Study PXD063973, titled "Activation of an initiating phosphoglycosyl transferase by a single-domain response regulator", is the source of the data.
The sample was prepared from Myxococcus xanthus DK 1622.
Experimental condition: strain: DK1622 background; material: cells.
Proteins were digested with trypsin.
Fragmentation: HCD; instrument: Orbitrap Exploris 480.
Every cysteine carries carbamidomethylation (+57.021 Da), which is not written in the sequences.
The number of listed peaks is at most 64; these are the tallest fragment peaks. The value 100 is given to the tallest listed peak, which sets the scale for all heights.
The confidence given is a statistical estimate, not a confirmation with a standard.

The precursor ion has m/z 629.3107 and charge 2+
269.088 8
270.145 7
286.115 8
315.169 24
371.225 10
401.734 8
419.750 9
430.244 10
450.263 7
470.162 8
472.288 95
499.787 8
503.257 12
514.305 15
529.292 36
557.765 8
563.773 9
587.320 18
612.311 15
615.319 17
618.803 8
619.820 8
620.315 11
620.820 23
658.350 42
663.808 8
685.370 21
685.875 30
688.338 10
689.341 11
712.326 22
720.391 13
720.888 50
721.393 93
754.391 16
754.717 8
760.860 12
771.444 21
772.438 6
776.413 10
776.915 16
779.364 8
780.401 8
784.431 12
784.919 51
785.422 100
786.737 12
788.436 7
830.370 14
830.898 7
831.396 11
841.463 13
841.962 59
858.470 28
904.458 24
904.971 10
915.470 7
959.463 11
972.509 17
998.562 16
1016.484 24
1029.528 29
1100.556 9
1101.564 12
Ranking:
1) NNGNSLADPSLR | very strong
Modified residues: none
Monoisotopic mass: 1256.6109 Da
Precursor mass error: -3.2 ppm
Share of listed intensity explained: 25%
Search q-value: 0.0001
Protein: Antibiotic biosynthesis protein (MXAN_3488, Q1D6P0)
Residues: 327-338
Species: Myxococcus xanthus
Ions assigned: 472.288 y4, 587.320 y5, 658.350 y6, 771.444 y7, 858.470 y8, 972.509 y9, 1029.528 y10, 286.115 b3, 563.773 y11-NH3(2+), 269.088 b3-NH3, 470.162 b5-NH3, 620.315 parent-H2O(2+), 315.169 int. NSL